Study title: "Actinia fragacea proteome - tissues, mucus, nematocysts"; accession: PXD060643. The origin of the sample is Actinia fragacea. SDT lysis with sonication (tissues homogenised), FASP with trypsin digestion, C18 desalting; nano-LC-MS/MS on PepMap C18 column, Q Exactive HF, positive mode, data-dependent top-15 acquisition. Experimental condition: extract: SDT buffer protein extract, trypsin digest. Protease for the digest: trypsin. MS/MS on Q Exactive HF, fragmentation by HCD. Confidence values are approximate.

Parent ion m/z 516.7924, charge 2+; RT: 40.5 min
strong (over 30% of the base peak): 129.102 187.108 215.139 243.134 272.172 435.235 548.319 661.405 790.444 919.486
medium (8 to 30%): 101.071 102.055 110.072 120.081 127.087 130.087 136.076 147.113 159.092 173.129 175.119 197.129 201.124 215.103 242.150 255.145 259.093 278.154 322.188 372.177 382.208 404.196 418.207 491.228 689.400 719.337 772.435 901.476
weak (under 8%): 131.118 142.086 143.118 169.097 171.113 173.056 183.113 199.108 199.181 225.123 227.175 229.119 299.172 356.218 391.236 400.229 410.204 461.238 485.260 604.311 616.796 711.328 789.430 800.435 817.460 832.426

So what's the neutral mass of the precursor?
In daltons, 1031.570, from (m/z − 1.00728) × 2.

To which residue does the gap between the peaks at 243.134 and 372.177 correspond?
The spacing of 129.043 matches glutamate (E), whose residue mass is 129.043.

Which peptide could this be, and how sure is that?
EIEIKC(cam)IK, 0.85

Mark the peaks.
790.444 -> y6, 215.139 -> a2, 243.134 -> b2, 548.319 -> y4, 661.405 -> y5, 129.102 -> y1-H2O, 147.113 -> y1, 372.177 -> b3, 102.055 -> a1, 130.087 -> y1-NH3, 772.435 -> y6-H2O, 356.218 -> int. IEI, 225.123 -> b2-H2O, 485.260 -> b4

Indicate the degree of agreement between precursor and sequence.
Theory gives m/z 516.7915; the error is then +1.7 ppm.